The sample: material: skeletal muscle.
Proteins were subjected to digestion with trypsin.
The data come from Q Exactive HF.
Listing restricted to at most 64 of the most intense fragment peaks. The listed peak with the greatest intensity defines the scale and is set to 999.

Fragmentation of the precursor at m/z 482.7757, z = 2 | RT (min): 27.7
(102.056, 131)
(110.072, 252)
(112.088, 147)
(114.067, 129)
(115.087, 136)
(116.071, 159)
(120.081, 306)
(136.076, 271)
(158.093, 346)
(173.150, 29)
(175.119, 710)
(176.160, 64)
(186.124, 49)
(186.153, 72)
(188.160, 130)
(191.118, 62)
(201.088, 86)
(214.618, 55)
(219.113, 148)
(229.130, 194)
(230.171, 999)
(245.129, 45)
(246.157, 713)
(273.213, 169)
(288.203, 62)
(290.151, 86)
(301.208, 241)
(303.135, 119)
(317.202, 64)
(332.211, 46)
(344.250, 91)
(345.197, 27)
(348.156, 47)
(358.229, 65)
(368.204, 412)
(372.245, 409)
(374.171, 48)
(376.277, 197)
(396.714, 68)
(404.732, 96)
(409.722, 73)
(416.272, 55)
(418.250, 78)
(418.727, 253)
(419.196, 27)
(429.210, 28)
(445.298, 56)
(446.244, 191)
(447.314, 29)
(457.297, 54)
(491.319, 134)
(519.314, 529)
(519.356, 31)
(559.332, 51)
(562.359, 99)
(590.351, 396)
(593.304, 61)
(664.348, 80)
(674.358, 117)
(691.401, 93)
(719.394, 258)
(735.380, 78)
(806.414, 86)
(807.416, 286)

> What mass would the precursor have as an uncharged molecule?
From (m/z − 1.00728) × 2 we get 963.537 Da.

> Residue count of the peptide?
Number of residues: 7.

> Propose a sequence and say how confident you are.
(tmt)-AAFAEAR
Match confidence: confident, 99%

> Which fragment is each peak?
102.06 [imm E] | 112.09 [imm R-17] | 120.08 [imm F] | 158.09 [y_1-17] | 175.12 [y_1] | 191.12 [internal AF-28] | 201.09 [internal AE] | 214.62 [y_4-18^2] | 219.11 [internal AF] | 229.13 [y_2-17] | 230.17 [tag ion] | 246.16 [y_2] | 273.21 [a_1] | 290.15 [internal AFA] | 301.21 [b_1] | 344.25 [a_2] | 348.16 [internal FAE] | 372.25 [b_2] | 419.20 [internal AFAE] | 429.21 [y_4-17] | 491.32 [a_3] | 519.31 [b_3] | 562.36 [a_4] | 590.35 [b_4] | 593.30 [y_5] | 664.35 [y_6] | 691.40 [a_5] | 719.39 [b_5]

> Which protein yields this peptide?
Nexilin (Nexn, Q7TPW1), residues 273 to 279.

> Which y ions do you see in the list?
y1, y2, y5 and y6.

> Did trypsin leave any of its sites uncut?
No missed cleavages.